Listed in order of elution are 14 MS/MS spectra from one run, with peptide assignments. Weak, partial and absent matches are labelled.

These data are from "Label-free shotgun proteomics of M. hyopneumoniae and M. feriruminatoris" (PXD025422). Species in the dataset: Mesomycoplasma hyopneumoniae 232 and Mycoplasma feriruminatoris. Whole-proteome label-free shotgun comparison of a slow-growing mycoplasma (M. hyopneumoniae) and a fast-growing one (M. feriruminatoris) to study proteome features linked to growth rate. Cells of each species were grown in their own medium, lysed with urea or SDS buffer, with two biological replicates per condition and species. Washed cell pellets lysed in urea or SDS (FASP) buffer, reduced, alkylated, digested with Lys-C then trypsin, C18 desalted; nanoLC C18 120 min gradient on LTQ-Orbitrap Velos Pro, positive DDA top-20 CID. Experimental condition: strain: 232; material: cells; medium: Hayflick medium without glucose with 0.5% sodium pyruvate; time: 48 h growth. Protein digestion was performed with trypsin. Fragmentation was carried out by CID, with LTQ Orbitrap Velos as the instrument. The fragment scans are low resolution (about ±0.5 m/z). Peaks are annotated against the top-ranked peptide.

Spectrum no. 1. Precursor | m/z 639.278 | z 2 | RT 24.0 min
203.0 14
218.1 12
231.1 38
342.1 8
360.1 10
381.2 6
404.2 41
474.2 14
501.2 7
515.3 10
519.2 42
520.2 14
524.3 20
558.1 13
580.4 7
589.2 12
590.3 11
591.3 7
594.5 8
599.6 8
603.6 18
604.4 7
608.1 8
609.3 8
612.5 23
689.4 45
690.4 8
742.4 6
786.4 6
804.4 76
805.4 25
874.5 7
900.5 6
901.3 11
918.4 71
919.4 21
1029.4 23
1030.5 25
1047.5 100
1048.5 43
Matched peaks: a2 at 203.0, y2 at 218.1, b2 at 231.1, b3-H2O at 342.1, b3 at 360.1, y4 at 404.2, b4 at 474.2, y5-H2O at 501.2, y10-H2O 2+ at 515.3, y5 at 519.2, y5 iso1 at 520.2, y10 2+ at 524.3, b5 at 589.2, y7 at 689.4, y7 iso1 at 690.4, b7-NH3 at 742.4, y8-H2O at 786.4, y8 at 804.4, y8 iso1 at 805.4, b8 at 874.5, y9-H2O at 900.5, y9-NH3 at 901.3, y9 at 918.4, y9 iso1 at 919.4, y10-H2O at 1029.4, y10-NH3 at 1030.5, y10 at 1047.5, y10 iso1 at 1048.5
Putative IDs: {"TEENN(+0.98)GLDGEAK": "99%"}
Calculated mass: 1276.5419 Da | Matched intensity: 85% | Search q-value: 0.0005 | From protein: ABC transporter domain-containing protein (mhp395, Q600Q9)

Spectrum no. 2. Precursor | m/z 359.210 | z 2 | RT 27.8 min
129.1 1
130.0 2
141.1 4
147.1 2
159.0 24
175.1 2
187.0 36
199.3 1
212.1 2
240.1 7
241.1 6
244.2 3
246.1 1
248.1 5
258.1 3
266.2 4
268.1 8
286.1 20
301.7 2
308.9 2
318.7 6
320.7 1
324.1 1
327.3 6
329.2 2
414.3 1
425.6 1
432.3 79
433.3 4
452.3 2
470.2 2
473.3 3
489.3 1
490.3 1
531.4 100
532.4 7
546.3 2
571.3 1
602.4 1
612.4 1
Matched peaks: y1 at 147.1, a2 at 159.0, b2 at 187.0, y2 at 248.1, a3 at 258.1, y5 2+ at 266.2, b3-H2O at 268.1, b3 at 286.1, y4 at 432.3, y4 iso1 at 433.3, b5 at 470.2, y5 at 531.4, y5 iso1 at 532.4
Putative IDs: {"DAVALTK": "99%"}
Calculated mass: 716.4069 Da | Matched intensity: 82% | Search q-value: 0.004 | From protein: Transcriptional regulator (mhp101, Q601V0)

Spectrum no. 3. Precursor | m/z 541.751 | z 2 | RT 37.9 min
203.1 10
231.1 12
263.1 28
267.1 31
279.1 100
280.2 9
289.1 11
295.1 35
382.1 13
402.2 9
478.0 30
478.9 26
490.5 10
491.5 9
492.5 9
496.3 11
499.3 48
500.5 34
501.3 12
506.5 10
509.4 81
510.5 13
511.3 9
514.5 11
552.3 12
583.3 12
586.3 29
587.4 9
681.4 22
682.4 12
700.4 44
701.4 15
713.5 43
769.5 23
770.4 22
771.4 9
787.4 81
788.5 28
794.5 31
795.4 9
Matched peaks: a2 at 267.1, b2 at 295.1, b3 at 382.1, y3 at 402.2, b4 at 496.3, y4 at 499.3, b5 at 583.3, y5 at 586.3, y5 iso1 at 587.4, y6 at 700.4, y6 iso1 at 701.4, y7-H2O at 769.5, y7 at 787.4, y7 iso1 at 788.5, b7 at 794.5, b7 iso1 at 795.4
Putative IDs: {"M(+15.99)FSNSPNLR via the M+1 peak": "60%", "M(+15.99)FSNSPN(+0.98)LR": "15%", "M(+15.99)FSN(+0.98)SPNLR": "10%", "something unlisted": "15%"}
From protein: Aspartyl/glutamyl-tRNA(Asn/Gln) amidotransferase subunit B (gatB, Q602C0)

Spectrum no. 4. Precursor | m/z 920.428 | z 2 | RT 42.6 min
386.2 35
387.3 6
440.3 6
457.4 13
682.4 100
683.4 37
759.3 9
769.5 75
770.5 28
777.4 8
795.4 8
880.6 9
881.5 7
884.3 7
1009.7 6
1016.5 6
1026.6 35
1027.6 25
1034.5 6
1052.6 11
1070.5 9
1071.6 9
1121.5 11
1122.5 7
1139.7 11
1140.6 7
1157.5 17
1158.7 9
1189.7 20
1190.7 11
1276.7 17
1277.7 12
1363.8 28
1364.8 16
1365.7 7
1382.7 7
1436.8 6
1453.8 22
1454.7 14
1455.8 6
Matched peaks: y3 at 386.2, y3 iso1 at 387.3, y4-NH3 at 440.3, y4 at 457.4, y6 at 682.4, y6 iso1 at 683.4, y7 at 769.5, y7 iso1 at 770.5, b8-H2O at 795.4, y8-H2O at 880.6, y9-NH3 at 1009.7, y9 at 1026.6, y9 iso1 at 1027.6, b10-H2O at 1052.6, b10 at 1070.5, b11 at 1157.5, b11 iso1 at 1158.7, y10 at 1189.7, y10 iso1 at 1190.7, y11 at 1276.7, y11 iso1 at 1277.7, y12 at 1363.8, y12 iso1 at 1364.8, b13 at 1382.7, b14-NH3 at 1436.8, b14 at 1453.8, b14 iso1 at 1454.7
Putative IDs: {"STSSLSSYQESPQAPNR via the M+1 peak": "99%"}
Calculated mass: 1837.8442 Da | Matched intensity: 85% | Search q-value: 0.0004 | From protein: DUF1410 domain-containing protein (mhp447, Q600K8)

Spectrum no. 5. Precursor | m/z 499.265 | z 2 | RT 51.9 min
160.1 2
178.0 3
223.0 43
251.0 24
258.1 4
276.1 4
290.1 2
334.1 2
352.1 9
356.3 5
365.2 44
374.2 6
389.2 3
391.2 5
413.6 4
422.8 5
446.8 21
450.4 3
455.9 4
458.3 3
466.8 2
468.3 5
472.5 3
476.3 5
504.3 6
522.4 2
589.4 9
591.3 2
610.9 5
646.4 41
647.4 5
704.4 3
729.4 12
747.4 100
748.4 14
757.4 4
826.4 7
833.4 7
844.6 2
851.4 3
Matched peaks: a2 at 223.0, b2 at 251.0, y2-H2O at 258.1, y2 at 276.1, b3-H2O at 334.1, b3 at 352.1, y7-H2O 2+ at 365.2, y7 2+ at 374.2, y3 at 389.2, b4-H2O at 391.2, y8-H2O 2+ at 446.8, y8 2+ at 455.9, y4-H2O at 458.3, y4 at 476.3, b5-H2O at 504.3, b5 at 522.4, y5 at 589.4, b6-H2O at 591.3, y6 at 646.4, y6 iso1 at 647.4, b7-H2O at 704.4, y7-H2O at 729.4, y7 at 747.4, y7 iso1 at 748.4, b8-H2O at 833.4, b8 at 851.4
Putative IDs: {"SYTGLSLEK": "99%"}
Calculated mass: 996.5128 Da | Matched intensity: 88% | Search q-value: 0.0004 | From protein: ATP-dependent zinc metalloprotease FtsH (ftsH, Q601M7)

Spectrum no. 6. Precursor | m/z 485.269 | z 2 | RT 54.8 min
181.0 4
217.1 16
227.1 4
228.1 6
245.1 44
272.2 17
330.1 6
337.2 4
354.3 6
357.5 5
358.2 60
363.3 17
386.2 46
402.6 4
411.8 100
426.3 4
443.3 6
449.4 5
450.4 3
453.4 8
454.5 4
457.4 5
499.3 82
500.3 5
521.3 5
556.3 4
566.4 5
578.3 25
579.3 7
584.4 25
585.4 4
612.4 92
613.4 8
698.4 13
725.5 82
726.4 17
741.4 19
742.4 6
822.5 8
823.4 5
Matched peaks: a2 at 217.1, b2-H2O at 227.1, b2-NH3 at 228.1, b2 at 245.1, y2 at 272.2, a3 at 330.1, b3 at 358.2, y6 2+ at 363.3, y3 at 386.2, a4 at 443.3, b4-H2O at 453.4, y4 at 499.3, y4 iso1 at 500.3, a5 at 556.3, b5-H2O at 566.4, b5 at 584.4, b5 iso1 at 585.4, y5 at 612.4, y5 iso1 at 613.4, b6 at 698.4, y6 at 725.5, y6 iso1 at 726.4
Putative IDs: {"DEILLNPR": "99%"}
Calculated mass: 968.5291 Da | Matched intensity: 72% | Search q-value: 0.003 | From protein: Oligopeptide transport system permease protein (oppD, Q601N5)

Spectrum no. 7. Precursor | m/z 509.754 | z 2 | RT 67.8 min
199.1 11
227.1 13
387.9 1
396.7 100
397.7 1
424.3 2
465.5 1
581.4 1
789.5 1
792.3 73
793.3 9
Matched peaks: a2 at 199.1, b2 at 227.1, y6 2+ at 396.7, y6 at 792.3, y6 iso1 at 793.3
Putative IDs: {"IIPNYFDH": "70%", "something unlisted": "30%"}

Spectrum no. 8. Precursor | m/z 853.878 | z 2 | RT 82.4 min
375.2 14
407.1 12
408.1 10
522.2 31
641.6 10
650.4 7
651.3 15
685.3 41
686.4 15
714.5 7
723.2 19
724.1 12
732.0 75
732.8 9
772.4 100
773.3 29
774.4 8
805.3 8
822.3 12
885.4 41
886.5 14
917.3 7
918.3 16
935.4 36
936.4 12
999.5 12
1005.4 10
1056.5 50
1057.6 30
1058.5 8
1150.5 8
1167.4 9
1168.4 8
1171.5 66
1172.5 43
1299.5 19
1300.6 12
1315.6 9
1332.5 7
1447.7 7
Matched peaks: y3 at 375.2, b3 at 408.1, y4 at 522.2, y11 2+ at 650.4, b5 at 651.3, y5 at 685.3, y5 iso1 at 686.4, y12 2+ at 732.0, y6 at 772.4, y6 iso1 at 773.3, b7-NH3 at 805.3, b7 at 822.3, y7 at 885.4, y7 iso1 at 886.5, b8-H2O at 917.3, b8-NH3 at 918.3, b8 at 935.4, b8 iso1 at 936.4, y8 at 999.5, b9-NH3 at 1005.4, y9 at 1056.5, y9 iso1 at 1057.6, b10-H2O at 1167.4, y10 at 1171.5, y10 iso1 at 1172.5, y11 at 1299.5, y11 iso1 at 1300.6, b11 at 1332.5, b12 at 1447.7
Putative IDs: {"DEYQN(+0.98)GNLSYFDLK": "99%"}
Calculated mass: 1705.7471 Da | Matched intensity: 87% | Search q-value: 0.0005 | From protein: Uncharacterized protein (mhp385, Q600R9)

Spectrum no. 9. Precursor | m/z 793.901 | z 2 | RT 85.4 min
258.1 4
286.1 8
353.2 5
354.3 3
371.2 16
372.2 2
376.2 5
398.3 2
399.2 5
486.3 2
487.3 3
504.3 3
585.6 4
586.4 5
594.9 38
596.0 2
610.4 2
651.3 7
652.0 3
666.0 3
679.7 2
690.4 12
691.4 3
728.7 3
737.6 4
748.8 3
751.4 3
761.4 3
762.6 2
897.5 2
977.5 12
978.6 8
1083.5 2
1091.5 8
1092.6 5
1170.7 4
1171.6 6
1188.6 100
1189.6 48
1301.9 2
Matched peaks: b3 at 286.1, a4 at 371.2, y4 at 376.2, b4 at 399.2, y5-H2O at 486.3, y5-NH3 at 487.3, y5 at 504.3, y10 2+ at 594.9, b6 at 610.4, y11 2+ at 651.3, y6 at 690.4, y6 iso1 at 691.4, y13 2+ at 737.6, b8 at 897.5, y8 at 977.5, y8 iso1 at 978.6, b9 at 1083.5, y9 at 1091.5, y9 iso1 at 1092.6, y10-H2O at 1170.7, y10-NH3 at 1171.6, y10 at 1188.6, y10 iso1 at 1189.6
Putative IDs: {"LN(+0.98)GLPNWTWQTAGK": "98%"}
Calculated mass: 1585.7889 Da | Matched intensity: 86% | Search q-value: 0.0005 | From protein: Membrane lipoprotein (mhp368, Q600T6)

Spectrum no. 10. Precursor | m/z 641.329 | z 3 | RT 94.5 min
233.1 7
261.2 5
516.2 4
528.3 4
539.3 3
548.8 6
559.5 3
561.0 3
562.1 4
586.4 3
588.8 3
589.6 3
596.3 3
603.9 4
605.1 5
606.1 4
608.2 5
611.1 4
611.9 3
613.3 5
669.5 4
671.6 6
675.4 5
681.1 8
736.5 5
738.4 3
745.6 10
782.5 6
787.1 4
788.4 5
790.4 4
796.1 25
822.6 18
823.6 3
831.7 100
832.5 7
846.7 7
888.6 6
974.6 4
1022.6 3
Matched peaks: a2 at 233.1, b2 at 261.2, y5 at 675.4, y11 2+ or b12 2+ at 681.1, b13 2+ at 738.4, y12 2+ at 745.6, y6 at 788.4, y13 2+ at 796.1, y14-H2O 2+ at 822.6, y14 2+ at 831.7, y7 at 974.6
Putative IDs: {"FLATEN(+0.98)GTIWLLDYHK": "90%"}
Calculated mass: 1920.9622 Da | Matched intensity: 61% | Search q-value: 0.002 | From protein: DUF31 domain-containing protein (mhp650, Q5ZZQ7)

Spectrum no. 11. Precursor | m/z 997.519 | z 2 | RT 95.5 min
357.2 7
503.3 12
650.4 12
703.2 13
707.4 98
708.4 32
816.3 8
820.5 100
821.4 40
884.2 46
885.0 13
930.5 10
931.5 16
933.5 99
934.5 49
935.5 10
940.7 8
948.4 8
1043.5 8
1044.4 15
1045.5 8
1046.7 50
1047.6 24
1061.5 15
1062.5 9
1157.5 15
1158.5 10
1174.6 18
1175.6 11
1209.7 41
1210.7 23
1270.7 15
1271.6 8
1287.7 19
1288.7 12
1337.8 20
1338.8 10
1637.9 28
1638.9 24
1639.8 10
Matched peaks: y4 at 503.3, y5 at 650.4, y6 at 707.4, y6 iso1 at 708.4, y7 at 820.5, y7 iso1 at 821.4, y15 2+ at 884.2, b8-H2O at 930.5, y16-H2O 2+ or b8-NH3 at 931.5, y8 at 933.5, y8 iso1 at 934.5, y16 2+ at 940.7, b8 at 948.4, b9-H2O at 1043.5, b9-NH3 at 1044.4, b9-NH3 iso1 at 1045.5, y9 at 1046.7, y9 iso1 at 1047.6, b9 at 1061.5, b9 iso1 at 1062.5, b10-NH3 at 1157.5, b10-NH3 iso1 at 1158.5, b10 at 1174.6, b10 iso1 at 1175.6, y10 at 1209.7, y10 iso1 at 1210.7, b11-NH3 at 1270.7, b11-NH3 iso1 at 1271.6, b11 at 1287.7, b11 iso1 at 1288.7, y11 at 1337.8, y11 iso1 at 1338.8, y14 at 1637.9, y14 iso1 at 1638.9
Putative IDs: {"NLEN(+0.98)GQQYIILGFEQVK": "90%", "NLENGQ(+0.98)QYIILGFEQVK": "5%"}
Calculated mass: 1993.0157 Da | Matched intensity: 94% | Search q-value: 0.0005 | From protein: DUF1410 domain-containing protein (mhp446, Q600K9)

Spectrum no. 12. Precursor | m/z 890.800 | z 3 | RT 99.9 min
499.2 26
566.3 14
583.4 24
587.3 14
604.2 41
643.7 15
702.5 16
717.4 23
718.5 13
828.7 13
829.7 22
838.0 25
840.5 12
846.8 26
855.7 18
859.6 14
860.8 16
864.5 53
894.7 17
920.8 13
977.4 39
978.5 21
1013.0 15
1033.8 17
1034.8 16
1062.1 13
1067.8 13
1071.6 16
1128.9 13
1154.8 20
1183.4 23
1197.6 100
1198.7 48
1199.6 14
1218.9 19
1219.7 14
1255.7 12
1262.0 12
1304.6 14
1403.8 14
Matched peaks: y6 at 604.2, b13 2+ at 702.5, y7 at 717.4, y7 iso1 at 718.5, b16-H2O 2+ at 838.0, y8 at 864.5, b17-H2O 2+ at 894.7, y9 at 977.4, y9 iso1 at 978.5, y19 2+ at 1013.0, b19 2+ at 1033.8, b21 2+ at 1154.8, b22 2+ at 1183.4, b23 2+ at 1218.9, b12 at 1304.6, b13 at 1403.8
Putative IDs: {"SFIGIQNESQSIVSTTIFLNQGASK via the M+1 peak": "90%"}
Calculated mass: 2668.3708 Da | Matched intensity: 43% | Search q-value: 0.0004 | From protein: Solute-binding protein family 5 domain-containing protein (mhp164, Q601N8)

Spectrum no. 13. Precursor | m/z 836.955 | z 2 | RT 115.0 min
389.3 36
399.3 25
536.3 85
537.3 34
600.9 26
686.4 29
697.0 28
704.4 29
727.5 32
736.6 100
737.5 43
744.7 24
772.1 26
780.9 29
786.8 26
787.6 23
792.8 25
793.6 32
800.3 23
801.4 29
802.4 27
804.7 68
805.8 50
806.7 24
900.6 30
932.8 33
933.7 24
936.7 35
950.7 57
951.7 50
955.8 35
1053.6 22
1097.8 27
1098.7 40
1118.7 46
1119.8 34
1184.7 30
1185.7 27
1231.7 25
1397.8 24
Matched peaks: y3 at 389.3, b4-H2O at 399.3, y4 at 536.3, y4 iso1 at 537.3, b7-H2O at 704.4, y6 at 736.6, y6 iso1 at 737.5, b9 at 936.7, y8 at 950.7, y9 at 1097.8, b11-H2O at 1118.7, b11-H2O iso1 at 1119.8, y10 at 1184.7, y10 iso1 at 1185.7
Putative IDs: {"SISEASFLTSIFLTR via the M+1 peak": "99%"}
Calculated mass: 1670.8879 Da | Matched intensity: 43% | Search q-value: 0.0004 | From protein: ABC transporter protein (mhp625, Q5ZZT2)

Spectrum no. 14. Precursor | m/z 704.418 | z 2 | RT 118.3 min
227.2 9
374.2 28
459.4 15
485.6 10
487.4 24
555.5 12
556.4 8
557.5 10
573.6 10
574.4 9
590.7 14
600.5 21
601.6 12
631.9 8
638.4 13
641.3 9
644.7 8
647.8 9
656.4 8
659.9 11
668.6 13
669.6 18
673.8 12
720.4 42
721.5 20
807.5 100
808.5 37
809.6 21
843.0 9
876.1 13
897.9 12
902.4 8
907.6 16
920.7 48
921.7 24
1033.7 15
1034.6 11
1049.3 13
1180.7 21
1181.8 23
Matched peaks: b2 at 227.2, b3 at 374.2, a4 at 459.4, b4 at 487.4, b5 at 600.5, b6-H2O at 669.6, y6 at 720.4, y6 iso1 at 721.5, y7 at 807.5, y7 iso1 at 808.5, y8-H2O at 902.4, y8 at 920.7, y8 iso1 at 921.7, y9 at 1033.7, y9 iso1 at 1034.6, y10 at 1180.7
Putative IDs: {"LIFLLSPLFTDK via the M+1 peak": "99%"}
Calculated mass: 1405.8221 Da | Matched intensity: 61% | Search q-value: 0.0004 | From protein: Transmembrane protein (mhp404, Q600Q1)